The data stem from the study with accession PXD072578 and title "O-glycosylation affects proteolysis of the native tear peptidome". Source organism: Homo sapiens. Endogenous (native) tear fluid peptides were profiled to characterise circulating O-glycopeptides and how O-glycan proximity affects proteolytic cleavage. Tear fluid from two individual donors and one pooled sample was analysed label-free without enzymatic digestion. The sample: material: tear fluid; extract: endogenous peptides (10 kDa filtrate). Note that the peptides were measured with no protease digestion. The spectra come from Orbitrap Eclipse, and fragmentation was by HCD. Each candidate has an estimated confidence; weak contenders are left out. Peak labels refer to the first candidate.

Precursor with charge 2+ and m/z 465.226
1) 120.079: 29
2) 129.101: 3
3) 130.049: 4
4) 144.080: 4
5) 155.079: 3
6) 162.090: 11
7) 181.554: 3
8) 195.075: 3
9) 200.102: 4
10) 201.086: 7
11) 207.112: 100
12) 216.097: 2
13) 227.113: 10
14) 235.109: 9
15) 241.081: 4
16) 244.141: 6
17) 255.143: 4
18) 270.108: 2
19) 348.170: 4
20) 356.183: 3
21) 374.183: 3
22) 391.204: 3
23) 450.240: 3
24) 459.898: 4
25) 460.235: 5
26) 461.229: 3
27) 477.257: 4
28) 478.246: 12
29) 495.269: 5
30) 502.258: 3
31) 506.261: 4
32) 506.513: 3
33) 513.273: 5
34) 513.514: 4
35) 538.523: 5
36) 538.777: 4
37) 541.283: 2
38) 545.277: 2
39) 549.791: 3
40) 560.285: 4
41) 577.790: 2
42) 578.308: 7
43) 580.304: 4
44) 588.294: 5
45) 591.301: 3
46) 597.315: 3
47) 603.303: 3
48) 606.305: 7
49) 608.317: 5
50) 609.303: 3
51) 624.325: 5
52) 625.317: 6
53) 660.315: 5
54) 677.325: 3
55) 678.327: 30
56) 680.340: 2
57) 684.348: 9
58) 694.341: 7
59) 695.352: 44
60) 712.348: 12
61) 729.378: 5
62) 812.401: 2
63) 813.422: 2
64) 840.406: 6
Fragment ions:
608.317 → y_5
695.352 → y_6 +S
235.109 → b_2 +SF
478.246 → b_4 +SR
625.317 → b_5 +F
712.348 → b_6 +S
840.406 → b_7 +Q
201.086 → y_2-NH3
591.301 → y_5-NH3
678.327 → y_6-NH3
460.235 → b_4-H2O
694.341 → b_6-H2O
348.170 → b_6-NH3^2
207.112 → a_2
597.315 → a_5
684.348 → a_6
244.141 → SR internal
120.079 → imm F
Peptide matches:
  SFSRFSQA	almost certain, 99%
Chemical formula: C41H60N12O13
Calculated monoisotopic mass: 928.4403 Da
Explained intensity: 62%
Bonds covered: 6 of 7
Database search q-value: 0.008
Source protein: Opiorphin prepropeptide (OPRPN, Q99935)
Organism: Homo sapiens
Neutral mass: 928.437 Da
Residues the ladder does not order: S1-F2